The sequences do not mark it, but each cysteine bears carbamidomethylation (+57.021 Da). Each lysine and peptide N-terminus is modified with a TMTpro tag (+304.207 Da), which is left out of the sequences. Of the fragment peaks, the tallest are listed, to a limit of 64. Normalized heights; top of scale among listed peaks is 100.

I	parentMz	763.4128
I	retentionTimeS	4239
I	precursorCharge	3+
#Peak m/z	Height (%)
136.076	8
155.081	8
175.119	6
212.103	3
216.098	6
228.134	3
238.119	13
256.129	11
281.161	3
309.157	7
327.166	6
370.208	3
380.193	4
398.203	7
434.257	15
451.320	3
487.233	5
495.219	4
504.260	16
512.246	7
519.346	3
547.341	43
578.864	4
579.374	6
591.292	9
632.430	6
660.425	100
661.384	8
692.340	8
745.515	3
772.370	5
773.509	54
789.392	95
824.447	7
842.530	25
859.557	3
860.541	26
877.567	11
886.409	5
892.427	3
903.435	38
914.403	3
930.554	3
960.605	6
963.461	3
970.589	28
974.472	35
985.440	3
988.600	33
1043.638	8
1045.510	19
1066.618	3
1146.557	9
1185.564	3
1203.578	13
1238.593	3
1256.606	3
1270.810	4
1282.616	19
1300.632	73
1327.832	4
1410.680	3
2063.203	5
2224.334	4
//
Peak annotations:
| m/z | ion |
|---|---|
| 155.081 | internal-PG |
| 175.119 | y(1) |
| 212.103 | internal-NP |
| 216.098 | internal-SQ |
| 238.119 | internal-PGT-H2O |
| 256.129 | internal-PGT |
| 327.166 | internal-PGTA |
| 398.203 | internal-PGTAA |
| 434.257 | b(1) |
| 487.233 | y(4)-NH3 |
| 504.260 | y(4) |
| 512.246 | internal-PGTAAN |
| 519.346 | a(2) |
| 547.341 | b(2) |
| 591.292 | y(5) |
| 632.430 | a(3) |
| 660.425 | b(3) |
| 692.340 | y(6) |
| 745.515 | a(4) |
| 772.370 | y(7)-NH3 |
| 773.509 | b(4) |
| 789.392 | y(7) |
| 842.530 | b(5)-H2O |
| 860.541 | b(5) |
| 886.409 | y(8)-NH3 |
| 903.435 | y(8) |
| 960.605 | a(6) |
| 970.589 | b(6)-H2O |
| 974.472 | y(9) |
| 988.600 | b(6) |
| 1045.510 | y(10) |
| 1146.557 | y(11) |
| 1185.564 | y(12)-H2O |
| 1203.578 | y(12) |
| 1282.616 | y(13)-H2O |
| 1300.632 | y(13) |
| 1410.680 | y(14)-H2O |
Interpretation: ELLLSQPGTAANPTSPMTR - 99%
Chemical formula: C92[13C]7H167N25[15N]2O32S | Precursor mass error: -0.0 ppm | Explained intensity: 86% | Organism: Rattus norvegicus | Neutral mass: 2287.217 Da | Stretches of unproven order: P16-T18

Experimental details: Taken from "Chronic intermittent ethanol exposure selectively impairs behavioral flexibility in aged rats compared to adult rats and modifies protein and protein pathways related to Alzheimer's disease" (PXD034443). The sample under study is from Rattus norvegicus. Sample details: material: hippocampus; time: aged (70 weeks old at start); tmt mix: ethanol gavage and water gavage rats; fraction: 6. The protease used was trypsin. MS/MS acquired on Q Exactive HF.